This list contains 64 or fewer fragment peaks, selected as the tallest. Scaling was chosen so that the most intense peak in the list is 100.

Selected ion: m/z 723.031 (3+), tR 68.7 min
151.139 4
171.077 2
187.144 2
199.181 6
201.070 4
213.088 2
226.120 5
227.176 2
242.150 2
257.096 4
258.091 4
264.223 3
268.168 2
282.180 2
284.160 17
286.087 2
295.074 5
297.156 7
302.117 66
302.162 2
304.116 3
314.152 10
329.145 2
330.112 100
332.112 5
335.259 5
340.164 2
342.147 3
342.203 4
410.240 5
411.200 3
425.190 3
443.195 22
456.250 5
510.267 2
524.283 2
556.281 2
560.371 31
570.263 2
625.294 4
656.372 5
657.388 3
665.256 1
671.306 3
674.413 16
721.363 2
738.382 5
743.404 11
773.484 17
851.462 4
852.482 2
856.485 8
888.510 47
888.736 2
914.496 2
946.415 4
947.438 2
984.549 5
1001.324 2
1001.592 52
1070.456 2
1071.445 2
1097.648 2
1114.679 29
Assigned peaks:
743.40 y7
856.49 y8
984.55 y9
656.37 y6
456.25 y4
1070.46 b9
268.17 y2
1097.65 y10
665.26 b6
Interpretation: TNGDNYLYEIQLSSITSSR[Label:13C(6)] [80%]; or something unlisted [20%]

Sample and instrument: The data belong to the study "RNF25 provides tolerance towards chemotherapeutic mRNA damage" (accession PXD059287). The sample was obtained from Homo sapiens. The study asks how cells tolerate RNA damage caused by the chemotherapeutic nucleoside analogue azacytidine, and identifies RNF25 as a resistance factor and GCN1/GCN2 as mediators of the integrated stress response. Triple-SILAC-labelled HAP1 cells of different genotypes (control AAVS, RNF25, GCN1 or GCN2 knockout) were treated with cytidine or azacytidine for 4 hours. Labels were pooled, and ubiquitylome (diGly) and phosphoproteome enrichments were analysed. The sample: strain: HAP1; material: cells; dose: 5 µM; time: 4 hours; extract: diGly (ubiquitin remnant) peptide enrichment. Protein digestion was performed with trypsin. Instrument used: Q Exactive Plus. Fragmentation used: HCD.